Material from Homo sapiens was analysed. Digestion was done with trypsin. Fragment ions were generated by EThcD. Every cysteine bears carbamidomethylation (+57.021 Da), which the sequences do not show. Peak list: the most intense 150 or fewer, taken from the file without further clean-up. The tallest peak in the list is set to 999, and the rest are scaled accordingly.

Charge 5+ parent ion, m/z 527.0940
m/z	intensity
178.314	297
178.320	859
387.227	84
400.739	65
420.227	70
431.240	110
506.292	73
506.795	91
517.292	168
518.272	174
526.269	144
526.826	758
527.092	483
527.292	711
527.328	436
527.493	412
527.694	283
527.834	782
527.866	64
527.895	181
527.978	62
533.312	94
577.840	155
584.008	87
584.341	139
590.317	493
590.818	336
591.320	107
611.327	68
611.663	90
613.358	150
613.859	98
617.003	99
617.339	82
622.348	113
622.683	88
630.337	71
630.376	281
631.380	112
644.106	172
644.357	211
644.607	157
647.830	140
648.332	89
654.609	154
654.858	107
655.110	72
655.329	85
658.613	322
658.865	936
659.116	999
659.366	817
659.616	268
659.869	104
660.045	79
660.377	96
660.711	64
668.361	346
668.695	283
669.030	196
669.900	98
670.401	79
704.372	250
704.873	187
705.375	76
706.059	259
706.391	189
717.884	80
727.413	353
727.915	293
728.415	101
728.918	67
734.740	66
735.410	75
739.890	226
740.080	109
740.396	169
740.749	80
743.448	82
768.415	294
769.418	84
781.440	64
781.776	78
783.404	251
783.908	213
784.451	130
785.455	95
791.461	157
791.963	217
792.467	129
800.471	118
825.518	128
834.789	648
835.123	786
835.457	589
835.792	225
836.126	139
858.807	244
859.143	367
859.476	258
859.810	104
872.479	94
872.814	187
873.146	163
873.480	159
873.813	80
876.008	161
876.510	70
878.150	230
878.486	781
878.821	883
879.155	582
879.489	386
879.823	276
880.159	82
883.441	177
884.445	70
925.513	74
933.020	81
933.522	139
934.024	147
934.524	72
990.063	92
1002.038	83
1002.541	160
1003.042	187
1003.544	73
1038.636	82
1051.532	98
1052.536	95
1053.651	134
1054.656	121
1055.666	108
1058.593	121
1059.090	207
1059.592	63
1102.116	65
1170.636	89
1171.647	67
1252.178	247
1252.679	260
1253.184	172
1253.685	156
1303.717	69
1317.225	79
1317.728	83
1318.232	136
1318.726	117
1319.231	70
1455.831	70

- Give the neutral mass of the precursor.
  2630.434 Da [(m/z − 1.00728) × 5].

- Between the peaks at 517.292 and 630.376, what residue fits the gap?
  The interval measures 113.084 and matches leucine or isoleucine (L/I), residue mass 113.084.

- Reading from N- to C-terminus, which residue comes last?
  K = lysine.

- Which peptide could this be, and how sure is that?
  1. IYHSHIDAPKDIASGLIGPLIICK (99%)

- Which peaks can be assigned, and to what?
  400.739 (y7 2+), 420.227 (y3), 431.240 (c3), 517.292 (z4), 518.272 (c4), 527.092 (precursor 5+), 527.292 (precursor 5+ isotope), 527.493 (precursor 5+ 2nd isotope), 527.694 (precursor 5+ 3rd isotope), 533.312 (y4), 577.840 (z11 2+), 584.008 (z17 3+), 584.341 (z17 3+ isotope), 590.317 (c10 2+), 590.818 (c10 2+ isotope), 591.320 (c10 2+ 2nd isotope), 611.327 (b17 3+), 611.663 (b17 3+ isotope), 613.358 (z12 2+), 613.859 (z12 2+ isotope), 617.003 (c17 3+), 617.339 (c17 3+ isotope), 622.348 (z18 3+), 622.683 (z18 3+ isotope), 630.337 (b18 3+), 630.376 (z5), 631.380 (z5+H), 658.613 (precursor 4+), 658.865 (precursor 4+ isotope), 659.116 (precursor 4+ 2nd isotope), 659.366 (precursor 4+ 3rd isotope), 660.045 (z19 3+), 660.377 (z19 3+ isotope), 660.711 (z19 3+ 2nd isotope), 668.361 (c19 3+), 668.695 (c19 3+ isotope), 669.030 (c19 3+ 2nd isotope), 669.900 (z13 2+), 670.401 (z13 2+ isotope), 704.372 (c12 2+), 704.873 (c12 2+ isotope), 705.375 (c12 2+ 2nd isotope), 706.059 (c20 3+), 706.391 (c20 3+ isotope), 727.413 (z14 2+), 727.915 (z14 2+ isotope), 728.415 (z14 2+ 2nd isotope), 728.918 (z14 2+ 3rd isotope), 734.740 (z21 3+), 739.890 (c13 2+), 740.080 (y21 3+), 740.396 (c13 2+ isotope), 743.448 (y6), 768.415 (c6), 769.418 (c6 isotope), 781.440 (c22 3+), 781.776 (c22 3+ isotope), 783.404 (c14 2+), 783.908 (c14 2+ isotope), 784.451 (z7), 785.455 (z7+H), 791.461 (z15 2+), 791.963 (z15 2+ isotope), 792.467 (z15 2+ 2nd isotope), 800.471 (y7), 834.789 (c23 3+), 835.123 (c23 3+ isotope), 835.457 (c23 3+ 2nd isotope), 835.792 (c23 3+ 3rd isotope), 883.441 (c7), 884.445 (c7 isotope), 933.020 (z18 2+), 933.522 (z18 2+ isotope), 934.024 (z18 2+ 2nd isotope), 934.524 (z18 2+ 3rd isotope), 1002.038 (c19 2+), 1002.541 (c19 2+ isotope), 1003.042 (c19 2+ 2nd isotope), 1003.544 (c19 2+ 3rd isotope), 1051.532 (c9), 1052.536 (c9 isotope)